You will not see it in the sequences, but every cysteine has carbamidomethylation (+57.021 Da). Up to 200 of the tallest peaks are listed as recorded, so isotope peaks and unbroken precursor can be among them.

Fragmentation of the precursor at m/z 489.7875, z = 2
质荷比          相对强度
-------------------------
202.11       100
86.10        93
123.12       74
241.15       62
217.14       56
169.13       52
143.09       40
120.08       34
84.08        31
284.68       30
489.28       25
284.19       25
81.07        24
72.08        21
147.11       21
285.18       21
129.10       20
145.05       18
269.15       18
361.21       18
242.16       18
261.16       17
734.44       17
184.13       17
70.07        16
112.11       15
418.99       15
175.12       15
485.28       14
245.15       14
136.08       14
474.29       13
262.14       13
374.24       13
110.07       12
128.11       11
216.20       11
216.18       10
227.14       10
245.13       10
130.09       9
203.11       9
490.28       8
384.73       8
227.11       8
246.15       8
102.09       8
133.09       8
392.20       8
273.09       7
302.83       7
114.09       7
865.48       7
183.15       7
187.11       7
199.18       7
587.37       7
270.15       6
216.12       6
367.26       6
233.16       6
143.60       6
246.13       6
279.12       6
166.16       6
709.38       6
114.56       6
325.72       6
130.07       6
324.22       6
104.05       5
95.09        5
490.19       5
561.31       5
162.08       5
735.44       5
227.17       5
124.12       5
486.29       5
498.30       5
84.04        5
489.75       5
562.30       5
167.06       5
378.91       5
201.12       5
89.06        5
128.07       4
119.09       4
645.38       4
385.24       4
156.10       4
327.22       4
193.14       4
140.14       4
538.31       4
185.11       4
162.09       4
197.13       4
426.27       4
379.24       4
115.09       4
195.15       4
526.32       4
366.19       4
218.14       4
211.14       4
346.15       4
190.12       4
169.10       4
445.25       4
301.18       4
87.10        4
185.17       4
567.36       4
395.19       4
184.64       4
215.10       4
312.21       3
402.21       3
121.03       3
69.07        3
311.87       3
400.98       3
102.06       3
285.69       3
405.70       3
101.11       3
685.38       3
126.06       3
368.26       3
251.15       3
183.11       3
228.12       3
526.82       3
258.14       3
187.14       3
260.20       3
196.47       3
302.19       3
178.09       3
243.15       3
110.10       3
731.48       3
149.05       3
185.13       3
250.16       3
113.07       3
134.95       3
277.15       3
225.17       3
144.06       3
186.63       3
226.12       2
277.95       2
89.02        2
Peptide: IMFLLVDK
Confidence in the match: confident, 99%
Alternatives: none close
Monoisotopic mass: 977.5620 Da; Precursor mass error: -1.6 ppm; Share of listed intensity explained: 26%; Bond coverage: 7 of 7; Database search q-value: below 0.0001; Organism: Mus musculus; Stretches of unproven order: none
Labelled peaks: 72.08 (immonium V); 84.08 (immonium K-NH3); 86.10 (immonium L/I); 87.10 (immonium L/I M+1); 101.11 (immonium K); 104.05 (immonium M); 120.08 (immonium F); 129.10 (y1-H2O+); 130.09 (y1-NH3+); 147.11 (y1+); 217.14 (a2+); 218.14 (a2+ M+1); 245.13 (b2+); 262.14 (y2+); 361.21 (y3+); 374.24 (internal FLL); 392.20 (b3+); 474.29 (y4+); 587.37 (y5+); 734.44 (y6+); 735.44 (y6+ M+1); 865.48 (y7+)

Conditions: The biological material was derived from Mus musculus. Sample details: strain: C57BL/6; material: jejunum enterocytes. The enzyme used for digestion was trypsin. Which fragmentation method? HCD.